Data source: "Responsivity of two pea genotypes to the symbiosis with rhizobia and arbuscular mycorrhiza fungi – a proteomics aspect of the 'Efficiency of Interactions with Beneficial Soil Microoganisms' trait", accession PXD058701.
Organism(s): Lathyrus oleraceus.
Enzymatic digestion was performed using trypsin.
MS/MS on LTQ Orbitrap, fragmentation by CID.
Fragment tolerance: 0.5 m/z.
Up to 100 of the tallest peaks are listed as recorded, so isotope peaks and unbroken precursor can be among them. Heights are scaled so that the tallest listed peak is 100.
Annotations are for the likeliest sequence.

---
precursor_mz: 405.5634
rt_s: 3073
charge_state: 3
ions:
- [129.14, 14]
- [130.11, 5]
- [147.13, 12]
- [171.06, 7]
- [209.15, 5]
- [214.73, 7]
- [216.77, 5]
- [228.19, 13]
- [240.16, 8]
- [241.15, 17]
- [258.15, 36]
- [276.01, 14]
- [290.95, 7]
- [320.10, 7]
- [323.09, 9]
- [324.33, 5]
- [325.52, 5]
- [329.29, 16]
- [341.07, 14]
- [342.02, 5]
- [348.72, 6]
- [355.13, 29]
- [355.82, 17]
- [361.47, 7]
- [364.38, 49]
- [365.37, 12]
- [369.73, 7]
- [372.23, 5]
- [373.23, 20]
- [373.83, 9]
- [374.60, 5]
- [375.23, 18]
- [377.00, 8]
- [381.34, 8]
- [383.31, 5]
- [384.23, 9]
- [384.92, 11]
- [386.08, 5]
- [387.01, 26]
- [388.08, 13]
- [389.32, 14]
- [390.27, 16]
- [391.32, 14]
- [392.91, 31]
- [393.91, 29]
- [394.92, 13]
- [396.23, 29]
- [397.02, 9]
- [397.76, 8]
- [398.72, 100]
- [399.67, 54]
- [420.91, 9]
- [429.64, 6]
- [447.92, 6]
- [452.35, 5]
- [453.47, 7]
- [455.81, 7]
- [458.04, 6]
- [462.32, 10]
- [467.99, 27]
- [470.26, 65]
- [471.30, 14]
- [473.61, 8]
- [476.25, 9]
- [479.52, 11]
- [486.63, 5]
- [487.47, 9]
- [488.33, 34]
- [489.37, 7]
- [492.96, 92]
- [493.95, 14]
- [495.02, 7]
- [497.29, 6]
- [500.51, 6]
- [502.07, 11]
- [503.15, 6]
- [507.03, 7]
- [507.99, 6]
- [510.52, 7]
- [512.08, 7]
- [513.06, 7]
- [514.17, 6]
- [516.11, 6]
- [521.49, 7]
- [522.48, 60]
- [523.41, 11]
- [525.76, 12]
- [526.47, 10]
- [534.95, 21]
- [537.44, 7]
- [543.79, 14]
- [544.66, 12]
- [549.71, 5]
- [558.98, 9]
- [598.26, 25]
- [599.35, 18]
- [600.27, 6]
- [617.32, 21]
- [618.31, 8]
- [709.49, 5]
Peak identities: 147.13 y1 +K | 375.23 y3 +VE | 488.33 y4 +L | 617.32 y5 +E | 373.23 y6 2+ +K | 479.52 y8 2+ +PD | 258.15 b2 +TR | 598.26 b5 +PDK | 364.38 b6 2+ +E | 420.91 b7 2+ +L | 534.95 b9 2+ +VE | 129.14 y1-H2O | 240.16 b2-H2O | 241.15 b2-NH3 | 355.13 b3 or b6-H2O 2+ | 470.26 b4 or b8 2+ | 489.37 y4 13C | 618.31 y5 13C
Putative peptide: TRPDKELVEK (near certain)
Molecular formula: C52H91N15O18; Calculated mass: 1213.6667 Da; Share of listed intensity explained: 27%; Cleavages seen: 6 of 9; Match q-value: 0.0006; Precursor neutral mass: 1213.668 Da; Order not fixed by the main ion series: T1-R2, P3-D4, V8-E9